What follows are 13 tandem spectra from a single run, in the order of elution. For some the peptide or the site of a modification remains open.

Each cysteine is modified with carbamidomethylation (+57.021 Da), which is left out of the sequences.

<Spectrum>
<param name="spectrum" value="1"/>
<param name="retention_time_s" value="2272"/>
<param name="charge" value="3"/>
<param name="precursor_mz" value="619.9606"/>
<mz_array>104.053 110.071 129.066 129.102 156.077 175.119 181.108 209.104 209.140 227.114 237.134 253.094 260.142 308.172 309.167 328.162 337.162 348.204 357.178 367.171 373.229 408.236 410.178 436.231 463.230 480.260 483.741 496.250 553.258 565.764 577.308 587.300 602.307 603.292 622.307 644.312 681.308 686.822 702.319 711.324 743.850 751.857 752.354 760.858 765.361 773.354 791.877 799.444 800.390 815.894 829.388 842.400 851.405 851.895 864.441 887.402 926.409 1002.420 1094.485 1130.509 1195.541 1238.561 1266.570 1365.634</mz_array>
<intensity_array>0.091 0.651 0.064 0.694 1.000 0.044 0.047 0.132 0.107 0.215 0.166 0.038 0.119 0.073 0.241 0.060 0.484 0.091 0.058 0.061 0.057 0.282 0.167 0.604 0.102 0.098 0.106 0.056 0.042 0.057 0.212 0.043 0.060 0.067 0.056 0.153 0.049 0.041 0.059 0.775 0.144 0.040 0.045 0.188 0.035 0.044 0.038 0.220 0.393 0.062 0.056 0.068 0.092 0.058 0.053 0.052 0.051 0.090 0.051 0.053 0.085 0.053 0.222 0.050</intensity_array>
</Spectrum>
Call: none found

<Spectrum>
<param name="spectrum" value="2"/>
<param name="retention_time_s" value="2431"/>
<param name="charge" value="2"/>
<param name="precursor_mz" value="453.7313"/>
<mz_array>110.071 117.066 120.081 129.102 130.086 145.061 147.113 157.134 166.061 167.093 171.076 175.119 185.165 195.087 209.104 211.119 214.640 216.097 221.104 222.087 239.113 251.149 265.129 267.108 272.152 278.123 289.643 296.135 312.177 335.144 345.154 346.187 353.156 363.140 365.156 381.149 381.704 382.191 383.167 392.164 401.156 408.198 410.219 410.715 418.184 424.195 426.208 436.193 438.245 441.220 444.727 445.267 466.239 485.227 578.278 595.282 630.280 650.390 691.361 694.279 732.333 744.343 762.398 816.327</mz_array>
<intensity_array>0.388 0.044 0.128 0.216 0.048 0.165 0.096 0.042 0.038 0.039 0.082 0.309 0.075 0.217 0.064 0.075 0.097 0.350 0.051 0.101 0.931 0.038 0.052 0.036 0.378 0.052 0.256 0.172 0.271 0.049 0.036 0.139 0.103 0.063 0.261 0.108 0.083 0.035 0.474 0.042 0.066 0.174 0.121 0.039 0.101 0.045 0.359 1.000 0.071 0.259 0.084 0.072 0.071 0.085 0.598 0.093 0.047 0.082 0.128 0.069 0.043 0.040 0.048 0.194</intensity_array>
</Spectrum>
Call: SGALHEHR
Confidence: 99%
Could also be: -
Labelled peaks: y1+ (175.119), y2+ (312.177), y3+ (441.220), y4+ (578.278), y4++ (289.643), y5+ (691.361), y5++ (346.187), y6+ (762.398), y6++ (381.704), b2+ (145.061), b3+ (216.097), b5+ (466.239), b6+ (595.282), y3-NH3+ (424.195), a2+ (117.066), a5+ (438.245), p-H2O++ (444.727), H immonium (110.071)

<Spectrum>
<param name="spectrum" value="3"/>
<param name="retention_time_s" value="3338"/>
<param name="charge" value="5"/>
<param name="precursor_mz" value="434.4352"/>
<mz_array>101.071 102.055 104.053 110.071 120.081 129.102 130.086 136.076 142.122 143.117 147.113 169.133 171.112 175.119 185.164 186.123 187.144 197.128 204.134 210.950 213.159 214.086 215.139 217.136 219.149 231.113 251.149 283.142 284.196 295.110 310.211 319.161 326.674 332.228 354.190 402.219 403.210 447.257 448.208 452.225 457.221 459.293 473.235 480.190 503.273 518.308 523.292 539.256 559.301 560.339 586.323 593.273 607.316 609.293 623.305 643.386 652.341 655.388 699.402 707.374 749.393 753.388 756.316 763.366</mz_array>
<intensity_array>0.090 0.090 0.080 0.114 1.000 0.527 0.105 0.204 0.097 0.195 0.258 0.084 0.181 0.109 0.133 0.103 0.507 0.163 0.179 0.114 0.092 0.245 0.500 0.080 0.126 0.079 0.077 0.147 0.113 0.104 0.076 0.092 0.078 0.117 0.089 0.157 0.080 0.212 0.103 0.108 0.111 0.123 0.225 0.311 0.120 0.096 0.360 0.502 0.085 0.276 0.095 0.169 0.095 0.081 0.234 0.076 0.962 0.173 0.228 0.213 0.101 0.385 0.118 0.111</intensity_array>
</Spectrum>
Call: IHGVDNIKPAPLESHAAVN[Deamidated]GK
Confidence: 90%
Could also be: -
Labelled peaks: y1+ (147.113), y2+ (204.134), y3+ (319.161), y9++ (457.221), b2+ (251.149), b7+ (749.393), b10++ (523.292), y1-H2O+ (129.102), y1-NH3+ (130.086), y2-H2O+ (186.123), E immonium (102.055), H immonium (110.071)

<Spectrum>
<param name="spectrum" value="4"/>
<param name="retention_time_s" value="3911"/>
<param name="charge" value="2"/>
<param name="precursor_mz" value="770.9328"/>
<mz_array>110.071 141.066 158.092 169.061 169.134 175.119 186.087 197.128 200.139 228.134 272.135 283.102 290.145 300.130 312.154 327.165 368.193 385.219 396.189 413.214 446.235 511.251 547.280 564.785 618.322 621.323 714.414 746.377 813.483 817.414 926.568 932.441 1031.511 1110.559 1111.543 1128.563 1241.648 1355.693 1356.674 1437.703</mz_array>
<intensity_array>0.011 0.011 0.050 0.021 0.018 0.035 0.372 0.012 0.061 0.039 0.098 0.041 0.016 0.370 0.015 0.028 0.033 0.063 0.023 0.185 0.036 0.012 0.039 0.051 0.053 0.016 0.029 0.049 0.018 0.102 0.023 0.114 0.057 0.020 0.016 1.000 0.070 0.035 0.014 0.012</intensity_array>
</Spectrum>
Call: no reliable match

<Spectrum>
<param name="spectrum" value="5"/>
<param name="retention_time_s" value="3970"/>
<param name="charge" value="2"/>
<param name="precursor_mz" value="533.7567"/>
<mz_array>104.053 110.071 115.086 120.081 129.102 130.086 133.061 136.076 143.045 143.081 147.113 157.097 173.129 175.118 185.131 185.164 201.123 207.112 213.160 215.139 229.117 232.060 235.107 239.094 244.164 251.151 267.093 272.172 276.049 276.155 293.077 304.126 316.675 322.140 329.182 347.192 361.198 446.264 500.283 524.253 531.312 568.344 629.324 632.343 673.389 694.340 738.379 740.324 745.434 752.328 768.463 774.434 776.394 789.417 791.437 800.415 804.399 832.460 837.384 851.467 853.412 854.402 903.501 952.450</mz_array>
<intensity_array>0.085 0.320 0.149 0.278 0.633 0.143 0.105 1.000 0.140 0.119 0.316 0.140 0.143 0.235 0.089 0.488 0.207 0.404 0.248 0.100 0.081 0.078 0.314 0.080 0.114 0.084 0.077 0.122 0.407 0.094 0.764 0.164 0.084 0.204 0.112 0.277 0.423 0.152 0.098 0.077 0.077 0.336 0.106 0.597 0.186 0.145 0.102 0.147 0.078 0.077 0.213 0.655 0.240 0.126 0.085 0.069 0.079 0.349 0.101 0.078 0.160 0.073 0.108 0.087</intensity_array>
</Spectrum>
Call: AAM[Oxidation]FEDLPR at M+1
Confidence: 90%
Could also be: -
Labelled peaks: y1+ (175.118), y2+ (272.172), y4+ (500.283), y5+ (629.324), y6+ (776.394), b2+ (143.081), a2+ (115.086), p-H2O++ (524.253), M immonium (104.053), F immonium (120.081)

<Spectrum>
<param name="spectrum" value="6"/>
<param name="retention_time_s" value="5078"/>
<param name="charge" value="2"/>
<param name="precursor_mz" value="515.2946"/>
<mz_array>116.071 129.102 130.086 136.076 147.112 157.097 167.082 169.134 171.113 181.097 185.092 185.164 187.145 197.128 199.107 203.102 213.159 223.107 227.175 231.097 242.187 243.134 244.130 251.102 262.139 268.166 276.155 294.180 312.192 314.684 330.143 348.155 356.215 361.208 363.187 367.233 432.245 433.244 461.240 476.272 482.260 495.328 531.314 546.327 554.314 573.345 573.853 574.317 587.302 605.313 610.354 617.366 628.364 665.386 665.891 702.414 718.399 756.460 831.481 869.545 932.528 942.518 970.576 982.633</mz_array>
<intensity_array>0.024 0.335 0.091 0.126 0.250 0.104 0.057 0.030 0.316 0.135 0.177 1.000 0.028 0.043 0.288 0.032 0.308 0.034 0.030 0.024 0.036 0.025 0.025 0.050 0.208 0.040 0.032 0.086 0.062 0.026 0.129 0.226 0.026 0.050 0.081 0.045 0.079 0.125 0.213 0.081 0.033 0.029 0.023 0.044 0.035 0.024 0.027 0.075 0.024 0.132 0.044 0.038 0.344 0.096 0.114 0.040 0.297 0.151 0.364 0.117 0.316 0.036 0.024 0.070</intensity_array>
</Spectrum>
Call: PTILELSEK
Confidence: 99%
Could also be: -
Labelled peaks: y1+ (147.112), y2+ (276.155), y3+ (363.187), y4+ (476.272), y5+ (605.313), y6+ (718.399), y7+ (831.481), y8+ (932.528), b2+ (199.107), b3+ (312.192), b5+ (554.314), y1-H2O+ (129.102), y1-NH3+ (130.086), y5-H2O+ (587.302), b2-H2O+ (181.097), b3-H2O+ (294.180), a2+ (171.113), ILE internal (356.215)

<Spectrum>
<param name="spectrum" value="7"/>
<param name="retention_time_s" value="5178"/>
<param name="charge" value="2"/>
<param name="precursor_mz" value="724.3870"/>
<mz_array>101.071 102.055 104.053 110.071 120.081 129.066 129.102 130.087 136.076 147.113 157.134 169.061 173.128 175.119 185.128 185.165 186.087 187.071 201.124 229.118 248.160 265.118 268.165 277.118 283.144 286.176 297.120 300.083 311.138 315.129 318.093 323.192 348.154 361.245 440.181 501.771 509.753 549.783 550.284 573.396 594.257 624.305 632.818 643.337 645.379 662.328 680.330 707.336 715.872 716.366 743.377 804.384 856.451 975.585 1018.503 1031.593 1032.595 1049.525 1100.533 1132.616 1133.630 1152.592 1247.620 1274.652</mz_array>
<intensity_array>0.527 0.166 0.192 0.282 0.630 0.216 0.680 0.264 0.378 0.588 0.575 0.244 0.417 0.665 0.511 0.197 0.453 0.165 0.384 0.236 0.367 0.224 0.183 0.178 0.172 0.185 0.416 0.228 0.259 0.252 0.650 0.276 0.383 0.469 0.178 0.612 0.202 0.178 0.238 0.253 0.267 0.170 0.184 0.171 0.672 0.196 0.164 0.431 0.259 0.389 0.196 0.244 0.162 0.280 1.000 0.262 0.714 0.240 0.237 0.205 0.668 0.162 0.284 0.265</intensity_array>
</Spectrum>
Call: EGQTGGMNVLVLTK at M+1
Confidence: 99%
Could also be: -
Labelled peaks: y1+ (147.113), y2+ (248.160), y3+ (361.245), y5+ (573.396), y10+ (1031.593), b2+ (187.071), b3+ (315.129), y1-H2O+ (129.102), y1-NH3+ (130.087), b2-H2O+ (169.061), b3-H2O+ (297.120), a1+ (102.055), Q immonium (101.071), M immonium (104.053), y10+ iso1 (1032.595)

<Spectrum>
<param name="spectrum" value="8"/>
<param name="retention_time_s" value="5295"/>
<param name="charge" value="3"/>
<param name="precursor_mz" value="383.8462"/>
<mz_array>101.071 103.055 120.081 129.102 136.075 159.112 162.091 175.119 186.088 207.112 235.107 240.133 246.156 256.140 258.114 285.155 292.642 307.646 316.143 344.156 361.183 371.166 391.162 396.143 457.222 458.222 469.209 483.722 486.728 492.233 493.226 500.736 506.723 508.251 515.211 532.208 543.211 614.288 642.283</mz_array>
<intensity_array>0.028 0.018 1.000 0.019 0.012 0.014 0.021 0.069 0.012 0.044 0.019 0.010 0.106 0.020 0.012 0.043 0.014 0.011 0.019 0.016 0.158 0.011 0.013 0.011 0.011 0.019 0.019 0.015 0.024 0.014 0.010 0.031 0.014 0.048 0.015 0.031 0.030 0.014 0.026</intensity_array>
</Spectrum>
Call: no reliable match

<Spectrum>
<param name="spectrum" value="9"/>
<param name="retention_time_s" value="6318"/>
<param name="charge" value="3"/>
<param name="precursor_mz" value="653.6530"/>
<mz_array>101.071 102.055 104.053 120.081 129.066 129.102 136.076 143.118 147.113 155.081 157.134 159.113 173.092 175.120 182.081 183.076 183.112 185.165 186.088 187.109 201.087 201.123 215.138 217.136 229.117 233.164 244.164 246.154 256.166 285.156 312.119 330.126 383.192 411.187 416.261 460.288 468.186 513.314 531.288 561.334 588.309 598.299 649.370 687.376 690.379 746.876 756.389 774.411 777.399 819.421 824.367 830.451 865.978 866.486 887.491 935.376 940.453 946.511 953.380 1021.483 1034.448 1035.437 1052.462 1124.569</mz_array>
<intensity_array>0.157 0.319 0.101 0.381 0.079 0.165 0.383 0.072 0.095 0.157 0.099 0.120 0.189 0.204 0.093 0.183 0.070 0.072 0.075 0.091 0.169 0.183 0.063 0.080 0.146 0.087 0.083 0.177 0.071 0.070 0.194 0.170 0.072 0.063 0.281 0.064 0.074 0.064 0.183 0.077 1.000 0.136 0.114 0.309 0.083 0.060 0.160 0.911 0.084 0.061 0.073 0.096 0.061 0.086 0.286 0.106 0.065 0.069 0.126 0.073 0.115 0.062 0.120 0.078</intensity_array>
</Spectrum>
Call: AGAGLVSAFYSDEETTLAR at M+1
Confidence: 99%
Could also be: -
Labelled peaks: y1+ (175.120), y2+ (246.154), y4+ (460.288), y5+ (561.334), y6+ (690.379), y7+ (819.421), y9+ (1021.483), b2+ (129.066), b9+ (774.411), b9-H2O+ (756.389), a2+ (101.071), GAG internal (186.088), E immonium (102.055), F immonium (120.081), Y immonium (136.076)

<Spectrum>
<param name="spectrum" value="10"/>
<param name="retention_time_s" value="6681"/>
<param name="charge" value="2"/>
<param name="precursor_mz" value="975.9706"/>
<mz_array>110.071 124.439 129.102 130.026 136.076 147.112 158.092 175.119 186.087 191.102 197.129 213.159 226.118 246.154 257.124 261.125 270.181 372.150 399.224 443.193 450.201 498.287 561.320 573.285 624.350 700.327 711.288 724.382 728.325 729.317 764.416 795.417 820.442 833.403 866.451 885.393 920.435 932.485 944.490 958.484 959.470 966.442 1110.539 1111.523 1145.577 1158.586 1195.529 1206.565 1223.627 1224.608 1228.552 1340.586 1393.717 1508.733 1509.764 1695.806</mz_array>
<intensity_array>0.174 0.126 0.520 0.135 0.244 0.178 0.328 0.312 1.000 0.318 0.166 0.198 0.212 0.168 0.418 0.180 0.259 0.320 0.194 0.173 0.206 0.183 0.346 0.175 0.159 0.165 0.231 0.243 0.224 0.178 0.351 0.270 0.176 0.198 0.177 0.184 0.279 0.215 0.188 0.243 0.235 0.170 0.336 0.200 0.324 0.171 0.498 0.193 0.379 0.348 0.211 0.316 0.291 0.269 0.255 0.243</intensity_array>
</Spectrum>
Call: NAADADGLLDEAAYKELTA
Confidence: 99%
Could also be: -
Labelled peaks: y2+ (191.102), y5+ (561.320), y6+ (724.382), y7+ (795.417), y8+ (866.451), y10+ (1110.539), y11+ (1223.627), y13+ (1393.717), y14+ (1508.733), b2+ (186.087), b3+ (257.124), b4+ (372.150), b5+ (443.193), b8+ (728.325), y11-NH3+ (1206.565), b8-NH3+ (711.288), a2+ (158.092), a8+ (700.327), DGLL internal (399.224), Y immonium (136.076)

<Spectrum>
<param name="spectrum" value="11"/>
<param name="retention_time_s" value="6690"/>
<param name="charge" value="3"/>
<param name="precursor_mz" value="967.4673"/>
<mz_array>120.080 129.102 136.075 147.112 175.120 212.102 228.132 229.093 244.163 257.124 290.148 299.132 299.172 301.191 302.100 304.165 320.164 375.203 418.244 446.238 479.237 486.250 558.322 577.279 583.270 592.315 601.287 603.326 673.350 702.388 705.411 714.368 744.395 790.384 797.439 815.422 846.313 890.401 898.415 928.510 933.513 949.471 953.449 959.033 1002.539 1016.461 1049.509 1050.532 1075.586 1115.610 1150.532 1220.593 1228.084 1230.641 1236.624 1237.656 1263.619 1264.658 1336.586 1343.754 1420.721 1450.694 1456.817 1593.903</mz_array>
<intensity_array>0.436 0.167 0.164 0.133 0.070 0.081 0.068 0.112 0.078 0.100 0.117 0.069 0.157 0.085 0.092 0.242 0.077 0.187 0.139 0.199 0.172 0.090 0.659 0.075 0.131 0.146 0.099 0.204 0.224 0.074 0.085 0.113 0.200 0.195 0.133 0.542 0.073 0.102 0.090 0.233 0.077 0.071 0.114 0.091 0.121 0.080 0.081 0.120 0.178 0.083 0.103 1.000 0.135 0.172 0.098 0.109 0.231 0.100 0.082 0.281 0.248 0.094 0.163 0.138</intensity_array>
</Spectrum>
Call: GVFAAMDTDGDGKLTESEFLAADPNSIK at M+1
Confidence: 90%
Could also be: -
Labelled peaks: y1+ (147.112), y5+ (558.322), y6+ (673.350), y7+ (744.395), y8+ (815.422), y9+ (928.510), y10+ (1075.586), b3+ (304.165), b4+ (375.203), b5+ (446.238), b6+ (577.279), a2+ (129.102), a5+ (418.244), FAA internal (290.148), PNS internal (299.132), F immonium (120.080)

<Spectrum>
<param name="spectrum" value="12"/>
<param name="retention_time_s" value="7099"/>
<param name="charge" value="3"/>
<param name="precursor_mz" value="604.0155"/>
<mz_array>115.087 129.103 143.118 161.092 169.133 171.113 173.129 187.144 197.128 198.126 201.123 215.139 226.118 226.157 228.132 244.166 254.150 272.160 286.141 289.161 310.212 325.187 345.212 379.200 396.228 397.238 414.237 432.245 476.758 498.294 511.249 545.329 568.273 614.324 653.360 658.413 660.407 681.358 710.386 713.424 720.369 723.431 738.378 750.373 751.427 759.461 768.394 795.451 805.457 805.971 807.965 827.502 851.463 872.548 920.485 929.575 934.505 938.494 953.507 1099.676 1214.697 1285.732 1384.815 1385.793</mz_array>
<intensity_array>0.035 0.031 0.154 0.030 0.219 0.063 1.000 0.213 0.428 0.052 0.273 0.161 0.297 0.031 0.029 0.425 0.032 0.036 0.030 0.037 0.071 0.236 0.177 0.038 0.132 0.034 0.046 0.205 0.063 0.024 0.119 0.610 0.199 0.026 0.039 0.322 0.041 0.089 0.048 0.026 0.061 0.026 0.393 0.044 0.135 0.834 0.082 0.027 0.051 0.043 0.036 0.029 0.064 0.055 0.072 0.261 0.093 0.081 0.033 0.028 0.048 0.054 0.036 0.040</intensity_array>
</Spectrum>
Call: SIPQVAN[Deamidated]GLGITILSTPK
Confidence: 95%
Could also be: -
Labelled peaks: y2+ (244.166), y3+ (345.212), y4+ (432.245), y5+ (545.329), y6+ (658.413), y7+ (759.461), y8+ (872.548), y9+ (929.575), y11+ (1099.676), y12+ (1214.697), y13+ (1285.732), y14+ (1384.815), y16++ (805.457), b2+ (201.123), b8+ (768.394), b10+ (938.494), y1-H2O+ (129.103), y2-H2O+ (226.157), y4-H2O+ (414.237), b8-H2O+ (750.373), b10-H2O+ (920.485), a2+ (173.129), VA-CO internal (143.118), VA internal (171.113), IT-CO internal (187.144), IT-H2O internal (197.128), PQ-CO internal (198.126), IT internal (215.139), PQ internal (226.118), QV internal (228.132), GIT-H2O internal (254.150), GIT internal (272.160), VAN[Deamidated] internal (286.141), PQV internal (325.187), PQVAN[Deamidated] internal (511.249), PQVAN[Deamidated]G internal (568.273)

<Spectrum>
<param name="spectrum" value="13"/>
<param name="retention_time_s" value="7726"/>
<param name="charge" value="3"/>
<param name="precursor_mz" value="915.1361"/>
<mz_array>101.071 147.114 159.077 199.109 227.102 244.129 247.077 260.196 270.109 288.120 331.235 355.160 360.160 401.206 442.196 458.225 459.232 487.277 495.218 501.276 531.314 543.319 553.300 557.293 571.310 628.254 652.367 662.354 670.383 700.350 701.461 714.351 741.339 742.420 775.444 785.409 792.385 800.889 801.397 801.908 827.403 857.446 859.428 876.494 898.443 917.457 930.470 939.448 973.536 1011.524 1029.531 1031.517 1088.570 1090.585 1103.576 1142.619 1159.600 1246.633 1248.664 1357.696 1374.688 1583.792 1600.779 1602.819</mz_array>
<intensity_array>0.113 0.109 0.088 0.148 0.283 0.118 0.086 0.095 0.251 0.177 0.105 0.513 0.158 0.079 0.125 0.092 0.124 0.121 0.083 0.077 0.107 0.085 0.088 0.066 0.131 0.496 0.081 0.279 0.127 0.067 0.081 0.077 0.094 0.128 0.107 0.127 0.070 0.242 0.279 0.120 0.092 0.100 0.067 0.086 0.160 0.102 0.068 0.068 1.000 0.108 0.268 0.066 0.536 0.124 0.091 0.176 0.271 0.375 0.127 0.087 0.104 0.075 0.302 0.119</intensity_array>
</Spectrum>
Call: ASELGLVDMLLPEQSADPTIMAEALK at M+1
Confidence: 99%
Could also be: -
Labelled peaks: y1+ (147.114), y2+ (260.196), y3+ (331.235), y5+ (531.314), y6+ (662.354), y7+ (775.444), y8+ (876.494), y9+ (973.536), y9++ (487.277), y10+ (1088.570), y11+ (1159.600), y12+ (1246.633), y13+ (1374.688), y15+ (1600.779), y15++ (800.889), y16++ (857.446), b2+ (159.077), b3+ (288.120), b4+ (401.206), b5+ (458.225), b6+ (571.310), b7+ (670.383), b8+ (785.409), b10+ (1029.531), b11+ (1142.619), b15+ (1583.792), y15-NH3++ (792.385), b3-H2O+ (270.109), b6-H2O+ (553.300), b7-H2O+ (652.367), b9-H2O+ (898.443), b10-H2O+ (1011.524), a6+ (543.319), PT internal (199.109), PE internal (227.102), DM internal (247.077), PEQ internal (355.160), DML internal (360.160), PEQS internal (442.196), LVDM internal (459.232), PEQSAD internal (628.254), Q immonium (101.071), y15++ iso1 (801.397)

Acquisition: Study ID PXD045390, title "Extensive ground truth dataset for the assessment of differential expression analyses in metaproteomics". Proteins were cut into peptides with trypsin. The peptide ions were fragmented by HCD; the mass spectrometer was Orbitrap Exploris 480.